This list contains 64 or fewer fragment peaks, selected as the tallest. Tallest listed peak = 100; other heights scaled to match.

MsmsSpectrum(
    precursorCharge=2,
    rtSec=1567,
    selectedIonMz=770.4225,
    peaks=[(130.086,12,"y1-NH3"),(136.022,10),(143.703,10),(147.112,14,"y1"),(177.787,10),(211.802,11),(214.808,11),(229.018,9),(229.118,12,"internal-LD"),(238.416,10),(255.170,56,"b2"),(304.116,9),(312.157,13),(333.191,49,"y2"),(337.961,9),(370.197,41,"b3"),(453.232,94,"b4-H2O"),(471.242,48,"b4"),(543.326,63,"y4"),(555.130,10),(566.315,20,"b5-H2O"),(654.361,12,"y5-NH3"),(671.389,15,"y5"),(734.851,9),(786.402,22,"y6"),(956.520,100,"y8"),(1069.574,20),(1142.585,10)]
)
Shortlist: {"[Formyl]-LLDTIGIDQPLWK": 0.90}
Mods: formylation on the N-terminus | Elemental formula: C72H114N16O21 | Mass error: -2.6 ppm | Bond coverage: 9 of 12 | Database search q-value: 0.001 | Protein: Multifunctional protein pyr1-3 (pyr1-3, P20054) | Location: 1071-1083 | Neutral mass: 1538.830 Da | Order taken from the database: L1-L2, G6-I7, P10-L11

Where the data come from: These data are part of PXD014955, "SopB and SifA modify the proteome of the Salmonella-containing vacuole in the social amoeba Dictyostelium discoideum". The study covers Dictyostelium discoideum and Salmonella enterica subsp. enterica serovar Typhimurium str. 14028S. Conditions of this sample: fraction: gel slice 2. Enzyme used for proteolysis: trypsin. Mass spectrometer: Q Exactive. Fragmentation method: HCD.